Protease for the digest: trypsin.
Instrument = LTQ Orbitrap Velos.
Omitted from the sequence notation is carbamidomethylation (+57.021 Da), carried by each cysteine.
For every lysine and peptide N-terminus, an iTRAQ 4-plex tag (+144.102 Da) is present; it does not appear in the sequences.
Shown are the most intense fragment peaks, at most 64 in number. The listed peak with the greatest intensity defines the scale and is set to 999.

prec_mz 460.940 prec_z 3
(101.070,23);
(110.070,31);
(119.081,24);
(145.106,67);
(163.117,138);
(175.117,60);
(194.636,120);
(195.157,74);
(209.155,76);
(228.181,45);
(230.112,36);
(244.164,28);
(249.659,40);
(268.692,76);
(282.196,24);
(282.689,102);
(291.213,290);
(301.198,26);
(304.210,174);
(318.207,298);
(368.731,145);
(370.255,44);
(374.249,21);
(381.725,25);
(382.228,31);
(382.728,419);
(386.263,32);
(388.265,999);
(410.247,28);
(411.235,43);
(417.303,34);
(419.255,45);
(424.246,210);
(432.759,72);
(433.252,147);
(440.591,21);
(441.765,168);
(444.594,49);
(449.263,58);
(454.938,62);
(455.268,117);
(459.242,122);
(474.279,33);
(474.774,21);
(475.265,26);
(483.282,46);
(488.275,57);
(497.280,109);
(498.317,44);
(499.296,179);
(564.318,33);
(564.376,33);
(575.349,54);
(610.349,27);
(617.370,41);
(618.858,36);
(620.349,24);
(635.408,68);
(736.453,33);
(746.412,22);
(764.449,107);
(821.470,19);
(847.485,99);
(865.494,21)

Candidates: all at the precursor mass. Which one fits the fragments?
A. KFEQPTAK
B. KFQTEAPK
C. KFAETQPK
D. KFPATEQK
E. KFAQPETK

(C)

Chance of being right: 0.90
Interpreted peaks: 388.265 (y2); 382.728 (b4++); 318.207 (b3++); 291.213 (y1); 424.246 (b5-H2O++); 499.296 (y3-NH3); 433.252 (b5++); 194.636 (y2++); 455.268 (precursor-NH3+++); 497.280 (b6++); 764.449 (b4); 282.689 (b2++); 847.485 (b5-H2O); 209.155 (b1++); 635.408 (b3); 454.938 (precursor-H2O+++); 488.275 (b6-H2O++); 370.255 (y2-H2O); 617.370 (y4); 230.112 (int. TQ); 417.303 (b1); 564.376 (b2); 736.453 (a4); 101.070 (immonium Q); 746.412 (y5); 865.494 (b5)